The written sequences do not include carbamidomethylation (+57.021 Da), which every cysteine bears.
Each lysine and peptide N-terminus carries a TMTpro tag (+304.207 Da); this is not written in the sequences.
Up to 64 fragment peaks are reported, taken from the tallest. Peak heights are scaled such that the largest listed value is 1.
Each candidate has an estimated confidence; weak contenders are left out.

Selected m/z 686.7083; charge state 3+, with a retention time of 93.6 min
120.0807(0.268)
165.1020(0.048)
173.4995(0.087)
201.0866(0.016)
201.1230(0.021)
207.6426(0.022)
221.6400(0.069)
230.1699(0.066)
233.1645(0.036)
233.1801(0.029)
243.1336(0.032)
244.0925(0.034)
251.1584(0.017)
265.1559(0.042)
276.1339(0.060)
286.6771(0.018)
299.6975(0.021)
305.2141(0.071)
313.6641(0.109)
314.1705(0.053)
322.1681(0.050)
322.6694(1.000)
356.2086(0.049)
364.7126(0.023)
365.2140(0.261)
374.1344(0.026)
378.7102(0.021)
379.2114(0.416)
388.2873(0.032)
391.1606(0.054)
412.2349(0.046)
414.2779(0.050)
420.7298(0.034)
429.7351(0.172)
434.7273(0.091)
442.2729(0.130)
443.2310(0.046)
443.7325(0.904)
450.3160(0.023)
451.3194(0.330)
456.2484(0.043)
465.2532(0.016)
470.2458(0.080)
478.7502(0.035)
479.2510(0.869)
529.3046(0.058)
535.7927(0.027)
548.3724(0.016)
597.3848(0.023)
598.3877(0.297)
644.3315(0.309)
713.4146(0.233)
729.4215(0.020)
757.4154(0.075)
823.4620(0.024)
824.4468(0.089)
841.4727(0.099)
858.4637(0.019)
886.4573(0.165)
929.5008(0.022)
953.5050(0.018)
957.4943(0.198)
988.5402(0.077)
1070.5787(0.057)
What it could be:
#1 HSDLEALFQDFK, 99%
Theoretical neutral mass: 2057.1079 Da
Share of listed intensity explained: 84%
Bond coverage: 11 of 11
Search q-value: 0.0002
Protein match: Similar to CG31653-PA, isoform CRA_a (Bltp3b, A6IFS5)
Protein's organism: Rattus norvegicus
Neutral mass: 2057.103 Da
Order not shown by the fragments: none
Peak assignments: 451.3194 y1, 598.3877 y2, 299.6975 y2 2+, 713.4146 y3, 841.4727 y4, 988.5402 y5, 442.2729 b1, 221.6400 b1 2+, 529.3046 b2, 265.1559 b2 2+, 644.3315 b3, 322.6694 b3 2+, 757.4154 b4, 379.2114 b4 2+, 886.4573 b5, 443.7325 b5 2+, 957.4943 b6, 479.2510 b6 2+, 1070.5787 b7, 535.7927 b7 2+, 823.4620 y4-H2O, 824.4468 y4-NH3, 412.2349 y4-H2O 2+, 313.6641 b3-H2O 2+, 434.7273 b5-H2O 2+, 470.2458 b6-H2O 2+, 414.2779 a1, 729.4215 a4, 858.4637 a5, 929.5008 a6, 201.0866 internal EA, 243.1336 internal LE, 244.0925 internal QD, 276.1339 internal FQ, 314.1705 internal LEA, 391.1606 internal FQD, 120.0807 F immonium, 305.2141 intact tag

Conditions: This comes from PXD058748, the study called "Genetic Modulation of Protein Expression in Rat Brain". The sample originates from Rattus norvegicus. Proteins were proteolysed with trypsin. Acquired on Orbitrap Fusion with HCD.